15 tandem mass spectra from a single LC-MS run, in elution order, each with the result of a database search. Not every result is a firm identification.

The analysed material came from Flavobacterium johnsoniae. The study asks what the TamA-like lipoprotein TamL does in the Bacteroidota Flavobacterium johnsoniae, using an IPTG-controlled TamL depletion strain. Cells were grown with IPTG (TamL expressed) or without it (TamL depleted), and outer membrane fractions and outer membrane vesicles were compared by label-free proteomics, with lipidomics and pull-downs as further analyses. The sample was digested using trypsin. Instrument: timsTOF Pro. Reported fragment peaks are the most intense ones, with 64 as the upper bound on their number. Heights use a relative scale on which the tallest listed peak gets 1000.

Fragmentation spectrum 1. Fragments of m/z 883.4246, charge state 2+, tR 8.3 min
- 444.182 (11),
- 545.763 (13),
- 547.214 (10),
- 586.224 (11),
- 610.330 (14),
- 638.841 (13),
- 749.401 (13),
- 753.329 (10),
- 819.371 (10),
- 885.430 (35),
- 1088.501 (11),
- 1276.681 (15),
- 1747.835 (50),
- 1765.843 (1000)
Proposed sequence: not identified

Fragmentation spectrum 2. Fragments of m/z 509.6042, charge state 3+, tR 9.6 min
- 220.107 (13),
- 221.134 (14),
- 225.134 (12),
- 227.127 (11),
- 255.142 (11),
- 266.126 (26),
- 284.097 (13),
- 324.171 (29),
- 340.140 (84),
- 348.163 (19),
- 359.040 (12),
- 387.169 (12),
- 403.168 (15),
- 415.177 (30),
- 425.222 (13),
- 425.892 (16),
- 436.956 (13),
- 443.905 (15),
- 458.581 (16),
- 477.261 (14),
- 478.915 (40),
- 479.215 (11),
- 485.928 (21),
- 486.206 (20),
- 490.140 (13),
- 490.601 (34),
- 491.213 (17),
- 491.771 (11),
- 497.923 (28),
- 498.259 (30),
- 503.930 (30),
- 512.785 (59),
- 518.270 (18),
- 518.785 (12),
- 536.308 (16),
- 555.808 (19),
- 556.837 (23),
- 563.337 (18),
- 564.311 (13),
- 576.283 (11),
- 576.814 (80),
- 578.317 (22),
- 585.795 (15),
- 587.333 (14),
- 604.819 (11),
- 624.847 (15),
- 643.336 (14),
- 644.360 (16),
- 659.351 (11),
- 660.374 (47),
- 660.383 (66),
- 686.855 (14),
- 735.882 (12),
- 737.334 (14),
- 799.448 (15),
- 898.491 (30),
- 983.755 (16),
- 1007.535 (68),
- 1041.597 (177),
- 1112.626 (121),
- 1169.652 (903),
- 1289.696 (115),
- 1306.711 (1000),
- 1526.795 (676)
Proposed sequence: unassigned

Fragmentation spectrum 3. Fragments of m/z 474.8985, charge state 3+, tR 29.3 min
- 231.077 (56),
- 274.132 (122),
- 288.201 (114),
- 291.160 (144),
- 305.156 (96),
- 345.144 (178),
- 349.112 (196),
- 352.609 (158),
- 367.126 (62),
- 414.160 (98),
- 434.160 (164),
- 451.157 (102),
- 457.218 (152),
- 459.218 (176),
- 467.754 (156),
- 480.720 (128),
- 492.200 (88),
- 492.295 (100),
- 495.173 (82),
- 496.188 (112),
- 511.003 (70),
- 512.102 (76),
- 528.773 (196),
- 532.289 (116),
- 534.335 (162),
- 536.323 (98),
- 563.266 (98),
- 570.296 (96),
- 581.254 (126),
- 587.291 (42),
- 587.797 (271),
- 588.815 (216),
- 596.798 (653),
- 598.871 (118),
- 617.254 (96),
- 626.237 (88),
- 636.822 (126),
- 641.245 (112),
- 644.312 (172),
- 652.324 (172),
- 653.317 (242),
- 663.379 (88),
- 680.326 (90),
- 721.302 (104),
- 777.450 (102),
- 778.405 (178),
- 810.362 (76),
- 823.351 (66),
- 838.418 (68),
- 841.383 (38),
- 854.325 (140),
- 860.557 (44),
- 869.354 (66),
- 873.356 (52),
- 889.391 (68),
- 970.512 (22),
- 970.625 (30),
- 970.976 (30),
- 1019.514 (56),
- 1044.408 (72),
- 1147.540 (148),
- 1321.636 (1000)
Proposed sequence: TEEERDEVFIR (confidence 0.99)
Theoretical neutral mass: 1421.6787 Da
Explained intensity: 31%
What each peak is: 1321.636 = y10; 596.798 = y9++; 587.797 = y9-H2O++; 778.405 = y6; 534.335 = y4; 467.754 = y7++; 288.201 = y2; 663.379 = y5

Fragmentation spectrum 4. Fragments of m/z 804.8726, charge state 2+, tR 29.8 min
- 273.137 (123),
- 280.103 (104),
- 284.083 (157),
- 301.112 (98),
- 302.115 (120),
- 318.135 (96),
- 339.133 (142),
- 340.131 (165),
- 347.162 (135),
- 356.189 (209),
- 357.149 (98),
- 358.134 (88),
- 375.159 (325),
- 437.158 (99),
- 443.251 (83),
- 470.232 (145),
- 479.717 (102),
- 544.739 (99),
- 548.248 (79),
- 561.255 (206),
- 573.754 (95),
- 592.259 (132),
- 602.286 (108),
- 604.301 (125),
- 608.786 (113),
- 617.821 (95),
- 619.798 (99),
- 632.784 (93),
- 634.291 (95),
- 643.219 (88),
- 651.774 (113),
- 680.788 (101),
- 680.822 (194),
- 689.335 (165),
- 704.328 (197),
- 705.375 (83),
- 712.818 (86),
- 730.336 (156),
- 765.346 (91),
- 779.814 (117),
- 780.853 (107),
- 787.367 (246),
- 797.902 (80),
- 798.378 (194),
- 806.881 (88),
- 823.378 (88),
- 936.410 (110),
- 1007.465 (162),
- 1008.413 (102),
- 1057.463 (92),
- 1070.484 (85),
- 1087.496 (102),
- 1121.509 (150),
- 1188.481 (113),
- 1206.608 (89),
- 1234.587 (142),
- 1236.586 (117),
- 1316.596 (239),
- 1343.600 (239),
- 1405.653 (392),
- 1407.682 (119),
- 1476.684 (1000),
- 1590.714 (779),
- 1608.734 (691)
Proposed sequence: not identified

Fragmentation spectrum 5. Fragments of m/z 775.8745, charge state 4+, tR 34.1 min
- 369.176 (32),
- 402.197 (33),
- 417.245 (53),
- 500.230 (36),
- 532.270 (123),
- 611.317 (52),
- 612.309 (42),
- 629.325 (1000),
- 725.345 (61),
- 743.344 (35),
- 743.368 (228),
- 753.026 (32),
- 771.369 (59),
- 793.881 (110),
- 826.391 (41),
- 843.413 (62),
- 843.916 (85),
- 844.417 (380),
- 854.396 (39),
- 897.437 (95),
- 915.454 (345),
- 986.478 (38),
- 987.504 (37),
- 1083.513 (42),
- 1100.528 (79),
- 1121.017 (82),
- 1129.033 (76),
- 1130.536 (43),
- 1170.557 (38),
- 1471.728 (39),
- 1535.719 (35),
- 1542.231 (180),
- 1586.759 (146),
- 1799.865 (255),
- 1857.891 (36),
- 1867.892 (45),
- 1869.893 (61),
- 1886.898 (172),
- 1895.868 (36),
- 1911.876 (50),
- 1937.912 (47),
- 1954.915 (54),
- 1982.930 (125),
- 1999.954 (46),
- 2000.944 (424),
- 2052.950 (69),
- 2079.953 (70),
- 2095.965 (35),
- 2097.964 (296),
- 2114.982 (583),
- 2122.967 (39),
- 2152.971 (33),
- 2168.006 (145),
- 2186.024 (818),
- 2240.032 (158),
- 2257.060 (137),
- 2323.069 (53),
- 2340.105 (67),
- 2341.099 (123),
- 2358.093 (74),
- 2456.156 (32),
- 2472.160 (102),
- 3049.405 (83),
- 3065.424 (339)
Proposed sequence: unassigned
Part of the spectrum fits: TTAQIHTNYRDGLDVNSNNAATNPNGVNK (4+, m/z 775.62): 402.197 = b4; 417.245 = y4; 1471.728 = b13; 1586.759 = b14; 1799.865 = b16; 1886.898 = b17; 2000.944 = b18; 2114.982 = b19; 2186.024 = b20; 2257.060 = b21; 2358.093 = b22; 2472.160 = b23

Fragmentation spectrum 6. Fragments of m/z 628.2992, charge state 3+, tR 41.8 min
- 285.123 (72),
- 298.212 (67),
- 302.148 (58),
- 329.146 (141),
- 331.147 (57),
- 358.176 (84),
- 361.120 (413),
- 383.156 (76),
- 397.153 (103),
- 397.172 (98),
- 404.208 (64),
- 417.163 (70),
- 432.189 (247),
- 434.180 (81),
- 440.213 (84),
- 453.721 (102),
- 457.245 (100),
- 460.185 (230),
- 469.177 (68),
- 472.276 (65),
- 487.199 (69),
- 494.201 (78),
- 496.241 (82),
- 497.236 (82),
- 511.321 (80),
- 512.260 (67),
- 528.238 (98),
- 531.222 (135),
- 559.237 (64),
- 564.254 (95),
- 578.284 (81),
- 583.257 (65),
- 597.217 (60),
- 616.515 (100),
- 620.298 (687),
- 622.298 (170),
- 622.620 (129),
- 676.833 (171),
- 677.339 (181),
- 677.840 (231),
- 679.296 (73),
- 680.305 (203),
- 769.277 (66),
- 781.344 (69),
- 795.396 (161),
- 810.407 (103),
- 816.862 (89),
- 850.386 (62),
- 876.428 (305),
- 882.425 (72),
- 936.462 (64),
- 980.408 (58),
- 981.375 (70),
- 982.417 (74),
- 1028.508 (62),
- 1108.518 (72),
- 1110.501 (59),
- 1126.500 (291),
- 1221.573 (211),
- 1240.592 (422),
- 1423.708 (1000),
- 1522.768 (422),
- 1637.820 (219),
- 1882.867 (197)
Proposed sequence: MDNVAIIDSENYKGDAK (confidence 0.90)
Theoretical neutral mass: 1881.8778 Da
Explained intensity: 58%
Source protein: TonB-dependent receptor (Fjoh_0249, A5FND5)
What each peak is: 1423.708 = y13; 620.298 = y11++; 1522.768 = y14; 361.120 = b3; 876.428 = y16++; 1126.500 = y10; 432.189 = a4; 677.840 = y12++ 2nd isotope; 460.185 = b4; 1221.573 = y11-H2O; 677.339 = y12++ isotope; 676.833 = y12++; 622.298 = p-H2O+++; 795.396 = y7; 329.146 = internal DNV; 531.222 = b5; 622.620 = p-NH3+++; 810.407 = y15-NH3++; 453.721 = y8-H2O++; 497.236 = y9-H2O++; 298.212 = internal AII

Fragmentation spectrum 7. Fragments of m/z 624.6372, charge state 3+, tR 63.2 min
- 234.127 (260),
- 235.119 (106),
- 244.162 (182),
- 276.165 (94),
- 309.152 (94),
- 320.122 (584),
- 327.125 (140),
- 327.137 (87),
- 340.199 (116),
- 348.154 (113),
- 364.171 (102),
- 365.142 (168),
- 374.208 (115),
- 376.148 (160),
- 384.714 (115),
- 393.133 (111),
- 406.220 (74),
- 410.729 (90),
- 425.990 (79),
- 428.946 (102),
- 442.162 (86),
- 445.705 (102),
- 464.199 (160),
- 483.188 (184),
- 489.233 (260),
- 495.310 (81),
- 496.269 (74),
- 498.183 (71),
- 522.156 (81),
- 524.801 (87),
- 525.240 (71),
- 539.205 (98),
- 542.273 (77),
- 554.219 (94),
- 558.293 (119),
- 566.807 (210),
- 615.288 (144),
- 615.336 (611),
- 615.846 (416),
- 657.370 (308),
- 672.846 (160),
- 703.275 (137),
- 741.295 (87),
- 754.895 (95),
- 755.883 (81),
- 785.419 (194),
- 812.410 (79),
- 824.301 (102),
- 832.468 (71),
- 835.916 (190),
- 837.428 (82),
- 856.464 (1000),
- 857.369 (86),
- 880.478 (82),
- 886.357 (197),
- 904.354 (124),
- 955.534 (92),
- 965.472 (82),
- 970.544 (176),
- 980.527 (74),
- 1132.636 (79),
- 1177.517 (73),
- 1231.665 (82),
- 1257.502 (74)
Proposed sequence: SNYYDPYIAQYIHPK (confidence 0.99)
Theoretical neutral mass: 1870.8890 Da
Explained intensity: 39%
What each peak is: 856.464 = y7; 615.336 = y10++; 657.370 = y5; 489.233 = internal DPYI; 566.807 = y9++; 785.419 = y6; 835.916 = y13++; 244.162 = y2; 365.142 = b3; 376.148 = internal YDP; 672.846 = y11++; 558.293 = y9-NH3++; 374.208 = internal PYI; 442.162 = internal YYD; 542.273 = internal QYIH

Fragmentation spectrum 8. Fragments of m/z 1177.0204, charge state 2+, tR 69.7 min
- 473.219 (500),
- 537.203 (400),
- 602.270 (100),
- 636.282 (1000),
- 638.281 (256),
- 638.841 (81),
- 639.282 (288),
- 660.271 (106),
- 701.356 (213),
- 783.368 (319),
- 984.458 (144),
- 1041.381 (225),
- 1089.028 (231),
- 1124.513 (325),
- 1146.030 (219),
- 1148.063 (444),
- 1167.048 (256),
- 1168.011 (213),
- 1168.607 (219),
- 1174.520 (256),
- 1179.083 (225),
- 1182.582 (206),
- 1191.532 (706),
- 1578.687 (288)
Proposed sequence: EIETFC(cam)QQNYGVTFPMM(ox)NK (confidence 0.30); else EIETFC(cam)QQNYGVTFPM(ox)MNK (confidence 0.30); else anything else (confidence 0.40)
What each peak is under the best match: 636.282 = y5; 473.219 = b4; 1168.011 = p-H2O++; 602.270 = y10++

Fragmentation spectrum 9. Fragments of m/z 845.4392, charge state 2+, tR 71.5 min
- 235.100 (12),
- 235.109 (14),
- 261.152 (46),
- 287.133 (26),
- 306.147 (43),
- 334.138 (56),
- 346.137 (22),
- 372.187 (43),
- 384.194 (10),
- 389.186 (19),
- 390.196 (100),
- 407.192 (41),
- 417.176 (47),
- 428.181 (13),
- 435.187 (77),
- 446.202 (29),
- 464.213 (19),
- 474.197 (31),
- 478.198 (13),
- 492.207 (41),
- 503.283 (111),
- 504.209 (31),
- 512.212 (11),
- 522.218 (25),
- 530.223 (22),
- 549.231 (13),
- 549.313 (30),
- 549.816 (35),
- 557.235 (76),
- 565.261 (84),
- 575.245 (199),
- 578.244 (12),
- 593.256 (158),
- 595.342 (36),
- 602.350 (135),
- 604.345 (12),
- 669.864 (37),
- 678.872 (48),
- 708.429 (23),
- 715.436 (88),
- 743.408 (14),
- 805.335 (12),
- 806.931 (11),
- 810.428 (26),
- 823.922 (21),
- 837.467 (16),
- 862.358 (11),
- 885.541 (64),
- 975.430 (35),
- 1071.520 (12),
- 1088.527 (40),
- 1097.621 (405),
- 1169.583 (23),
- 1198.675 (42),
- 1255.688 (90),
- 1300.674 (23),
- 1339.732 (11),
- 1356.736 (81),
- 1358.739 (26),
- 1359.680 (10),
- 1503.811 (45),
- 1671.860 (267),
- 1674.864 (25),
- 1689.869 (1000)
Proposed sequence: (ac)-GFSNVEALDLVLQDK (confidence 0.90)
Theoretical neutral mass: 1688.8621 Da
Explained intensity: 45%
What each peak is: 1689.869 = p; 602.350 = y5; 503.283 = y4; 390.196 = y3; 715.436 = y6; 1356.736 = y12; 334.138 = b3; 678.872 = y12++; 372.187 = y3-H2O; 306.147 = a3; 1088.527 = b10; 669.864 = y12-H2O++; 975.430 = b9; 1300.674 = b12; 1169.583 = b11-H2O; 530.223 = b5-NH3
Further peaks fit a co-eluting peptide: ANFTGTPDGLIVIENK (2+, m/z 844.95): 885.541 = y8; 1097.621 = y10; 1255.688 = y12; 1503.811 = y14

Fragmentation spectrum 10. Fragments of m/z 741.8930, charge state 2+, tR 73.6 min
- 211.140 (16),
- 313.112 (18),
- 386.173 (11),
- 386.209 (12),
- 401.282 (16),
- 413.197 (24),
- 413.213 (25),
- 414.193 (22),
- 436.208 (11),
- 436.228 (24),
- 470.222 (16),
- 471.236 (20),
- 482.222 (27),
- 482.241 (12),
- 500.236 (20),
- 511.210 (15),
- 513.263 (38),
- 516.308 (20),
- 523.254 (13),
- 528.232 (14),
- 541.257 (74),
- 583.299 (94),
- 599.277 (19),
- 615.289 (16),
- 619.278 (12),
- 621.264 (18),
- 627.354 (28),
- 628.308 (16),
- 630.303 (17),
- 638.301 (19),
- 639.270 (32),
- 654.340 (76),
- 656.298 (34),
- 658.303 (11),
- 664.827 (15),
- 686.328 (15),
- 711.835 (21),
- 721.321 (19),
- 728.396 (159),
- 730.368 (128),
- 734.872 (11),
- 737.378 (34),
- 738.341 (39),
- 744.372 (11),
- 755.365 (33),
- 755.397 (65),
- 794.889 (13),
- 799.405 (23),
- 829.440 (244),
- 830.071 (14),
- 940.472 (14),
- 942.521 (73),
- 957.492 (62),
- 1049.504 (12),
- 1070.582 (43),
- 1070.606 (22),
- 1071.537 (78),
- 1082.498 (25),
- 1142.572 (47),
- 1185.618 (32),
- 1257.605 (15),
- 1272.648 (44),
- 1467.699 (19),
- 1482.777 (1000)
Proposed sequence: no confident match
Part of the spectrum fits: GVADANQVFFGFGR (2+, m/z 742.87): 436.228 = y4; 583.299 = y5; 656.298 = b7; 730.368 = y6; 755.365 = b8; 829.440 = y7; 957.492 = y8; 1049.504 = b10; 1071.537 = y9; 1142.572 = y10; 1257.605 = y11

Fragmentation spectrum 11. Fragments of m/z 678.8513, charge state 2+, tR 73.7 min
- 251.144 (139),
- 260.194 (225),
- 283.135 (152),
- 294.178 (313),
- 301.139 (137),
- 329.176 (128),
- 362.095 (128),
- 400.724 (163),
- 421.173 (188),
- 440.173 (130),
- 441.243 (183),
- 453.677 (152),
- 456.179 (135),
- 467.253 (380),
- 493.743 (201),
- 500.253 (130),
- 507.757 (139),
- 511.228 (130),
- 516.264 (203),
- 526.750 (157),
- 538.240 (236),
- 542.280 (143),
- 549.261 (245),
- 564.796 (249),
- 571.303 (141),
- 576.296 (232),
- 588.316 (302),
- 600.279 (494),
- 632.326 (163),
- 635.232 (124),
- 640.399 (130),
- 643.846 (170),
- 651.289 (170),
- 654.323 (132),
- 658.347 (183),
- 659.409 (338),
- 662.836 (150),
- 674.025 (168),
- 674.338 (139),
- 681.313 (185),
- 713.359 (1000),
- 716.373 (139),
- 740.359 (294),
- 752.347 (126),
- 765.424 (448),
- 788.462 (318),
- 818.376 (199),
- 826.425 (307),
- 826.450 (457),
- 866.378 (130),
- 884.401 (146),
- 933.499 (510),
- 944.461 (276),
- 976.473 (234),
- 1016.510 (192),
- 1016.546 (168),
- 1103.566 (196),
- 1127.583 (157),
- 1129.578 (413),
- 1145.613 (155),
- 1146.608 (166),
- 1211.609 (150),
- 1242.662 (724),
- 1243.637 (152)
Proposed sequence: EVIANNQFFKF (confidence 0.90)
Theoretical neutral mass: 1355.6874 Da
Explained intensity: 12%
What each peak is: 294.178 = y2; 588.316 = y4; 944.461 = y7; 564.796 = y9++; 441.243 = y3; 571.303 = y4-NH3; 716.373 = y5; 752.347 = b7-NH3

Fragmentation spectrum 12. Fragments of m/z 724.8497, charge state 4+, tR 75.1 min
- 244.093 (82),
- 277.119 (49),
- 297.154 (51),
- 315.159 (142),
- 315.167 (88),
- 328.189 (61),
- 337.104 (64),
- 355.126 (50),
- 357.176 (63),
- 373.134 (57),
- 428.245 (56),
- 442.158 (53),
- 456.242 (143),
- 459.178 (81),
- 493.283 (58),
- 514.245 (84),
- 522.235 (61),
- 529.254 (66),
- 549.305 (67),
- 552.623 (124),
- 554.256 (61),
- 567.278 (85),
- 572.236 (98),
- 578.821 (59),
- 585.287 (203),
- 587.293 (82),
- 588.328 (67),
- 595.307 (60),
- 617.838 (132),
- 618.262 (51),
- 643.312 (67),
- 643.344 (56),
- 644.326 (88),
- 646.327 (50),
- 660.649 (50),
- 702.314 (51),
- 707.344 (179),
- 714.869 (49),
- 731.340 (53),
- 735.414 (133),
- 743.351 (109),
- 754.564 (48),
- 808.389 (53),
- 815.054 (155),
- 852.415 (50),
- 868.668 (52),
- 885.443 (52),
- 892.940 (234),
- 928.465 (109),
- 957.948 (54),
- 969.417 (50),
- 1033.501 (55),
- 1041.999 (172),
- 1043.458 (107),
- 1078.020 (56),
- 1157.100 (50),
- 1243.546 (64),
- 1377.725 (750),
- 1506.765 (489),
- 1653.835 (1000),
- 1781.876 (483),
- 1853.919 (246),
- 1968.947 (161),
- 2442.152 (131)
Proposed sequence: AGDVLESAANDAEFEGSTFHLFGDIKR (confidence 0.90)
Theoretical neutral mass: 2895.3675 Da
Explained intensity: 49%
Source protein: MscS Mechanosensitive ion channel (Fjoh_2049, A5FI89)
What each peak is: 1653.835 = y14; 1377.725 = y12; 1506.765 = y13; 1853.919 = y16; 585.287 = b6; 1041.999 = y18++; 1968.947 = y17; 456.242 = b5; 735.414 = y6; 743.351 = b8; 1043.458 = b11; 567.278 = b6-H2O; 244.093 = b3; 1243.546 = b13; 328.189 = internal DVL; 493.283 = y8++; 277.119 = internal EF

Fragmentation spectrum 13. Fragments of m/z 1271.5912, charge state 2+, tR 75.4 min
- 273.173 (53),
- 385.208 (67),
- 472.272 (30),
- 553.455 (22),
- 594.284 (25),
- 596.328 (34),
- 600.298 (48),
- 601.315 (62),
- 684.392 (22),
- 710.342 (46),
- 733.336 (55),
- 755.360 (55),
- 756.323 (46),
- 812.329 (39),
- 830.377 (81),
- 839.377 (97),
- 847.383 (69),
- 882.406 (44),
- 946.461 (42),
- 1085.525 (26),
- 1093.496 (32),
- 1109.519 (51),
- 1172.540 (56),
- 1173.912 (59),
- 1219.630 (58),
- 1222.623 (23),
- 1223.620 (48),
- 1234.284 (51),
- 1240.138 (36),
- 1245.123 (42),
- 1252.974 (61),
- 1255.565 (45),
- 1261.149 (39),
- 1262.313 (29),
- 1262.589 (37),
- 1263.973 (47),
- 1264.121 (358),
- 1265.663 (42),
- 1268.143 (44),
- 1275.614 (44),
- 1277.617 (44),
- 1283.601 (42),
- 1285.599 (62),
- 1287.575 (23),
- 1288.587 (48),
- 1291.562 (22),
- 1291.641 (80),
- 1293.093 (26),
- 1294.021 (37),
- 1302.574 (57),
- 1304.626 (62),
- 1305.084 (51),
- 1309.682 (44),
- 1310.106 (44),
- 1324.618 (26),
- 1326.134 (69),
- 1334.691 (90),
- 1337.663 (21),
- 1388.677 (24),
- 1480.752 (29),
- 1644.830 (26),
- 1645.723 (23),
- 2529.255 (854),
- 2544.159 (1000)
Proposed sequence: unknown

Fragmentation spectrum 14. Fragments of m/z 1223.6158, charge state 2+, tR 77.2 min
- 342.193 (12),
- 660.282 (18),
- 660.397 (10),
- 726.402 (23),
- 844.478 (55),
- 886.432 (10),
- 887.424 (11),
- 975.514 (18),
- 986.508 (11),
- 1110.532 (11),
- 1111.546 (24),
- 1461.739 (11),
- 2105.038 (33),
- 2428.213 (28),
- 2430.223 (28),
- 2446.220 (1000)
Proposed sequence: unidentified

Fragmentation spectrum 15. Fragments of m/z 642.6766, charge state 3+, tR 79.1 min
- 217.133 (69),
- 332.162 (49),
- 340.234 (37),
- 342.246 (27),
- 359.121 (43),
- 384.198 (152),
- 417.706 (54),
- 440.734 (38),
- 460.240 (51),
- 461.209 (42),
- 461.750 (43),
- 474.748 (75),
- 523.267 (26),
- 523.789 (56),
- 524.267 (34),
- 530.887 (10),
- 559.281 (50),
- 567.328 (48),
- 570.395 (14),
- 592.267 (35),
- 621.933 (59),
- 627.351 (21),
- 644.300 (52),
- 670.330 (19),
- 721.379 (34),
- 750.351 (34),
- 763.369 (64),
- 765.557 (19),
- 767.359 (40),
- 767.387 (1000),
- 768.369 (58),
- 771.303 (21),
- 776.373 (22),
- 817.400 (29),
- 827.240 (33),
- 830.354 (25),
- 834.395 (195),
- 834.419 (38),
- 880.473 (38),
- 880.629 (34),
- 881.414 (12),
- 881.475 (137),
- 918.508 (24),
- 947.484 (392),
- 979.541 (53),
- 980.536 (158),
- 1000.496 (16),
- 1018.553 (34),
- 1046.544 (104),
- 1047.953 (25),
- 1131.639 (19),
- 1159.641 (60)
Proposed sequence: KNDELYAIVLPFSNFR (confidence 0.90)
Theoretical neutral mass: 1925.0047 Da
Explained intensity: 63%
Source protein: NTE family protein (SAMN05444388_10988, A0A1M5S1J3)
What each peak is: 767.387 = y6; 947.484 = b8; 834.395 = b7; 384.198 = y6++; 1046.544 = b9; 763.369 = b6; 1159.641 = b10; 523.789 = b9++; 417.706 = b7++; 979.541 = y8; 332.162 = internal PFS; 359.121 = internal NDE; 440.734 = y7++; 880.473 = y7; 750.351 = y6-NH3; 523.267 = y4; 670.330 = y5; 1131.639 = a10